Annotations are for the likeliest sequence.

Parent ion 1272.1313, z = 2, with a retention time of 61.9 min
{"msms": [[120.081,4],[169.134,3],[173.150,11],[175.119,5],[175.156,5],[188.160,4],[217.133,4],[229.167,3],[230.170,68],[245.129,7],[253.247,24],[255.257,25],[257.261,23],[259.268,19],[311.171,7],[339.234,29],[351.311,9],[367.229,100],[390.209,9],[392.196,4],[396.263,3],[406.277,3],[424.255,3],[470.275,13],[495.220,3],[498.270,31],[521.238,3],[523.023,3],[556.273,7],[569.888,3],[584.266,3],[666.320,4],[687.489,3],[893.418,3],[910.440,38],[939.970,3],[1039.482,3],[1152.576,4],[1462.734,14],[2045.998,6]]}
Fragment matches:
| m/z | ion |
|---|---|
| 367.229 | b1 |
| 230.170 | cleaved tag |
| 910.440 | y8 |
| 498.270 | b2 |
| 339.234 | a1 |
| 1462.734 | y13 |
| 470.275 | a2 |
| 390.209 | y4 |
| 311.171 | int(PVN) |
| 245.129 | int(PF) |
| 2045.998 | y20 |
| 175.119 | y1 |
| 392.196 | int(PFF) |
| 666.320 | y6 |
| 1152.576 | y10 |
| 120.081 | immonium F |
| 217.133 | int(PF-CO) |
| 1039.482 | y9 |
| 893.418 | y8-NH3 |
| 424.255 | int(PVNL) |
| 521.238 | int(EPFF) |
Top candidate: (tmt)-HMPPSSGSAPVNLEPFFESAGR
P(correct): 90%
Chemical formula: C110[13C]4H172N29[15N]O34S; Mass error: +0.1 ppm; Backbone bonds with an ion: 9 of 21; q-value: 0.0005; Protein: p54 protein (p54, O49927); Protein positions: 205-226; Peptide ends: one end was not made by the enzyme; Stretches of unproven order: P3-A9, P10-N12, P15-F16, F17-E18, S19-G21

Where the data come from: Taxon: Lathyrus oleraceus subsp. oleraceus. Sample conditions: material: seed protein isolate. Protein digestion was performed with trypsin. For these measurements the instrument was Q Exactive.